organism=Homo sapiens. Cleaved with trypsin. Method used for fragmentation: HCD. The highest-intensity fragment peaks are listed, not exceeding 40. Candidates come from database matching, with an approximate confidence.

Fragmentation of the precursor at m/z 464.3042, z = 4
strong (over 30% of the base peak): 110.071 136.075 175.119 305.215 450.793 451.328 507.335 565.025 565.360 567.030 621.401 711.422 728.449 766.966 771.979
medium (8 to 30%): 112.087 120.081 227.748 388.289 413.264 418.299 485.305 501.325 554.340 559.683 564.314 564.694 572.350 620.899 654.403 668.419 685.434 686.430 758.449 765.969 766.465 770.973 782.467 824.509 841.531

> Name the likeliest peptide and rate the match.
(tmtpro)-YK(tmtpro)LLGGLAVRR (99%)

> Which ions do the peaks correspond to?
immonium R-NH3	112.087
immonium Y	136.075
y_1	175.119
cleaved tag	305.215
y_3-NH3	413.264
b_2 2+	450.793
y_4	501.325
b_3 2+	507.335
b_6 2+	620.899
y_6-NH3	654.403
y_7-NH3	711.422
y_7	728.449
y_8-NH3	824.509
y_8	841.531

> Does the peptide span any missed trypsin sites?
Cleavage was missed after K2 and R10, for a total of 2.

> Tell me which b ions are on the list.
b2, b3 and b6.

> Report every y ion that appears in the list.
y1, y4, y7 and y8.